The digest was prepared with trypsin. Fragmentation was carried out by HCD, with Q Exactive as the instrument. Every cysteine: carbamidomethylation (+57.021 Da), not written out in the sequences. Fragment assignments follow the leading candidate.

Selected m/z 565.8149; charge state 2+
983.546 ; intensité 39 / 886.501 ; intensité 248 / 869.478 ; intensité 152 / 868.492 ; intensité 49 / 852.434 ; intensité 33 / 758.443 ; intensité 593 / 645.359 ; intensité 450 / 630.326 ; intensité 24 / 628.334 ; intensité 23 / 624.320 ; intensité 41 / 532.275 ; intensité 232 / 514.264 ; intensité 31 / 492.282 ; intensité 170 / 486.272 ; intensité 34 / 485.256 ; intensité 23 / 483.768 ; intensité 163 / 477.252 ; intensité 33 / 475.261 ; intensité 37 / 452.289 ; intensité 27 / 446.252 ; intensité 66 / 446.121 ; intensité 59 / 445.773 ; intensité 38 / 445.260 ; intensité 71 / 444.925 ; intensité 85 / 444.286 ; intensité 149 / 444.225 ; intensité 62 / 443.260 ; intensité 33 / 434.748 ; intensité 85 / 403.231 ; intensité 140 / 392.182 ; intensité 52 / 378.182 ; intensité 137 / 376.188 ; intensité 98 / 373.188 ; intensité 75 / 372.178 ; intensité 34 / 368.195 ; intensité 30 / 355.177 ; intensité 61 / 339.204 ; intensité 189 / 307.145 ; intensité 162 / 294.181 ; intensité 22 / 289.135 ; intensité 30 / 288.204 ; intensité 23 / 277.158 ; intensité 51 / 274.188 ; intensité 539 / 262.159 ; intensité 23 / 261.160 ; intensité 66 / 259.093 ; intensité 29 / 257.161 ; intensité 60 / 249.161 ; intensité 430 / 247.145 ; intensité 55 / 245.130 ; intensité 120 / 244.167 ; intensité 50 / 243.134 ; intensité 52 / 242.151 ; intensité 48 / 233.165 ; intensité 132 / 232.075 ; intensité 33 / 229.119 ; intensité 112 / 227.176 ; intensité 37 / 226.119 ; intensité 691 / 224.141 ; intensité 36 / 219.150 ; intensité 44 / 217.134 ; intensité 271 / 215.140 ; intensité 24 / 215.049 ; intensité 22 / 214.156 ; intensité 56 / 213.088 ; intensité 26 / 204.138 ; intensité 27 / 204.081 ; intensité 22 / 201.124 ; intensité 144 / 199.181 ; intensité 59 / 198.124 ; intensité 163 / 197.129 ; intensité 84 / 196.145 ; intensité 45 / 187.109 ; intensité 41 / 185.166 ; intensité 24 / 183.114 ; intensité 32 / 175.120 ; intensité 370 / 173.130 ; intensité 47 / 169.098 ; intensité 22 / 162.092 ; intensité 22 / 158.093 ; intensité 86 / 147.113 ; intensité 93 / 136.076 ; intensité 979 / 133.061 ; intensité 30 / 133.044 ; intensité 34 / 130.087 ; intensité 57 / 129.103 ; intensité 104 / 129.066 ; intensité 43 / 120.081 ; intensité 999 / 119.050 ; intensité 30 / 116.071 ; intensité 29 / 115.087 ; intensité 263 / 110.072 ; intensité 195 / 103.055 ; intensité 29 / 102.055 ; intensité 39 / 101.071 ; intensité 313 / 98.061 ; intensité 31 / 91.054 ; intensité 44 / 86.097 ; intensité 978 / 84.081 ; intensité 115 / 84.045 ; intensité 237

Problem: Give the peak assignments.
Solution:
y_1: 175.120
y_2: 274.188
y_3: 403.231
y_4: 532.275
y_5: 645.359
y_6: 758.443
y_7: 886.501
y_8^2: 492.282
b_2: 245.130
b_3: 373.188
b_4: 486.272
y_1-17: 158.093
y_2-17: 257.161
y_4-18: 514.264
y_5-17: 628.334
y_7-18: 868.492
y_7-17: 869.478
y_7-18^2: 434.748
y_8-17^2: 483.768
b_3-18: 355.177
a_2: 217.134
int. PQ-28: 198.124
int. LL-28: 199.181
int. EV-28: 201.124
int. QL-28: 214.156
int. LE-28: 215.140
int. PQ: 226.119
int. LL: 227.176
int. EV: 229.119
int. QL: 242.151
int. LE: 243.134
int. EE: 259.093
int. PQL: 339.204
int. LEE: 372.178
int. PQLL: 452.289
immonium E-18: 84.045
immonium L/I: 86.097
immonium Q: 101.071
immonium E: 102.055
immonium F: 120.081

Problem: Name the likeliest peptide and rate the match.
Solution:
* FPQLLEEVR	confident